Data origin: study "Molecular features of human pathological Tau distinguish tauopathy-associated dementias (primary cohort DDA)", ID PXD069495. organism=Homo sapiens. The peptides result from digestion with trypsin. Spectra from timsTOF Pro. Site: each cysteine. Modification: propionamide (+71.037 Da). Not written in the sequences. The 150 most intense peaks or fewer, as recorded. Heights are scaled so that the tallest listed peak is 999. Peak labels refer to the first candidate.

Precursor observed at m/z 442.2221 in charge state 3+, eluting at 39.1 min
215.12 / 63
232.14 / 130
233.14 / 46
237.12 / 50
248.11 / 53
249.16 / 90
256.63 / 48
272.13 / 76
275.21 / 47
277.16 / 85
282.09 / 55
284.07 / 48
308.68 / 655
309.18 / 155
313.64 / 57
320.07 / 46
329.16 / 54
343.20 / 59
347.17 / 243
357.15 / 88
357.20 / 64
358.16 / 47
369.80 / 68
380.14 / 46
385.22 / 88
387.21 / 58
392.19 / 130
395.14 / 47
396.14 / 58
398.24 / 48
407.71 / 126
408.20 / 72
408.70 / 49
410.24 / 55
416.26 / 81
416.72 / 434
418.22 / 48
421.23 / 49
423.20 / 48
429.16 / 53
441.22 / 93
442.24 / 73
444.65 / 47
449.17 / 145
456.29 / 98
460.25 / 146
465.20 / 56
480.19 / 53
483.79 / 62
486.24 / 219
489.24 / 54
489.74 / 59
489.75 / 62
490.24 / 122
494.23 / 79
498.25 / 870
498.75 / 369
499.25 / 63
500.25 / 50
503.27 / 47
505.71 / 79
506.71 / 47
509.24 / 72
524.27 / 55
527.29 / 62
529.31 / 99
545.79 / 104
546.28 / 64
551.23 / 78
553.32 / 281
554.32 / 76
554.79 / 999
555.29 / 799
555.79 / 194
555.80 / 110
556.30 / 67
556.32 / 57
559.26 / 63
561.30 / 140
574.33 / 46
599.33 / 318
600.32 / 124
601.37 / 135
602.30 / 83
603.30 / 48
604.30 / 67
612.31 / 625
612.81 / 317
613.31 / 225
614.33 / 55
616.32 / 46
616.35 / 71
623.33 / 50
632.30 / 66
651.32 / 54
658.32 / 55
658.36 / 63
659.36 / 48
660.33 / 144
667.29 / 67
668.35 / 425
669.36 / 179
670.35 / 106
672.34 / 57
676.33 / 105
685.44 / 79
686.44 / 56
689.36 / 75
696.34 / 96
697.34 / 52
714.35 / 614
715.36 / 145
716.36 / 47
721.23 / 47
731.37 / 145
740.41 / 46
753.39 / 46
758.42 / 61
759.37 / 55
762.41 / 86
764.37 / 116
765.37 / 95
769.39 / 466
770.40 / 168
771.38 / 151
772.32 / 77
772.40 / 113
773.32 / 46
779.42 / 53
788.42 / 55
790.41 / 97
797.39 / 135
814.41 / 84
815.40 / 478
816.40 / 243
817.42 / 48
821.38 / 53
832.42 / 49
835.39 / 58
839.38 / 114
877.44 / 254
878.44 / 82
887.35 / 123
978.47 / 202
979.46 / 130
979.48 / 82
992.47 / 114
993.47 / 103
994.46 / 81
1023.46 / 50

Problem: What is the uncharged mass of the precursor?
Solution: M = (m/z − 1.00728) × 3 = 1323.644 Da.

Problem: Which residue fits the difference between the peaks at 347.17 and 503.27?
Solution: The peaks are 156.10 apart, matching arginine (R) with residue mass 156.10.

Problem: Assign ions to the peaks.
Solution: 232.14 y2; 233.14 y2 M+1; 249.16 int(LY-CO); 277.16 int(LY); 308.68 y5²⁺; 309.18 y5²⁺ M+1; 329.16 y3-H2O; 347.17 y3; 357.20 y6-H2O²⁺; 385.22 int(DLR); 407.71 y7-H2O²⁺; 408.20 y7-NH3²⁺; 408.70 y7-NH3²⁺ M+1; 416.72 y7²⁺; 442.24 int(LRDG); 486.24 y4-NH3; 489.24 y8-H2O²⁺; 489.74 y8-NH3²⁺; 489.75 b8²⁺; 498.25 y8²⁺; 498.75 y8²⁺ M+1; 499.25 y8²⁺ M+2; 500.25 int(DLRD); 503.27 y4; 545.79 y9-H2O²⁺; 546.28 y9-NH3²⁺; 554.79 y9²⁺; 555.29 y9²⁺ M+1; 599.33 y5-NH3; 600.32 y5-NH3 M+1; 612.31 y10²⁺; 612.81 y10²⁺ M+1; 613.31 y10²⁺ M+2; 616.35 y5; 714.35 y6-NH3; 715.36 y6-NH3 M+1; 716.36 y6-NH3 M+2; 731.37 y6; 814.41 y7-H2O; 815.40 y7-NH3; 816.40 y7-NH3 M+1; 832.42 y7; 978.47 y8-NH3; 979.48 y8-NH3 M+1

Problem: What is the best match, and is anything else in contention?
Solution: TDLYTDLRDGR (confidence 0.99)

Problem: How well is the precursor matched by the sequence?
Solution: Theoretical m/z = 442.2212, thus error = +1.9 ppm.

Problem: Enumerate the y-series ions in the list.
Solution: y2, y3, y4, y5, y6, y7, y8, y9 and y10.